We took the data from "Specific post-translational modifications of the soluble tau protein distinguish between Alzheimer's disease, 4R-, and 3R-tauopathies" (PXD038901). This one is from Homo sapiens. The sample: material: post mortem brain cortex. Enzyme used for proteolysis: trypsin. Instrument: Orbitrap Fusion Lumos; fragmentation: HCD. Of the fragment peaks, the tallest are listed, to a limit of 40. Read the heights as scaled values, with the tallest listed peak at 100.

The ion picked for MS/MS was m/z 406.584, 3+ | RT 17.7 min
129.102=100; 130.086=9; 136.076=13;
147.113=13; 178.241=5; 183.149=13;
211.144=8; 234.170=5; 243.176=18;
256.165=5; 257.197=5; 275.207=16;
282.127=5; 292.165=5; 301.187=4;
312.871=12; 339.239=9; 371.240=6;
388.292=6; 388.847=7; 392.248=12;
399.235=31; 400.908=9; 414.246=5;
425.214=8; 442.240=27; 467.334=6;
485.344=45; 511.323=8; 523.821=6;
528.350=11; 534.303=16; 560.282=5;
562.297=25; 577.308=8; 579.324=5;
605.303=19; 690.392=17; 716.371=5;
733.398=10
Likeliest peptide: [+43.0058]-RLEYKPIKK
Confidence in the match: high
Close rivals: none close
Molecular formula: C56H96N16O14
Theoretical neutral mass: 1216.7292 Da
Share of listed intensity explained: 61%
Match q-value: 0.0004
Protein's organism: Homo sapiens
Measured neutral mass: 1216.730 Da
Assigned peaks:
ion	m/z
y(1)	147.113
y(2)	275.207
y(3)	388.292
y(4)	485.344
y(4)^2	243.176
b(3)	442.240
b(4)	605.303
b(5)	733.398
y(1)-H2O	129.102
y(1)-NH3	130.086
y(2)-H2O	257.197
y(4)-H2O	467.334
b(3)-NH3	425.214
b(5)-NH3	716.371
a(3)	414.246
a(4)	577.308
parent-NH3^3	400.908
internal KPI	339.239
imm. Y	136.076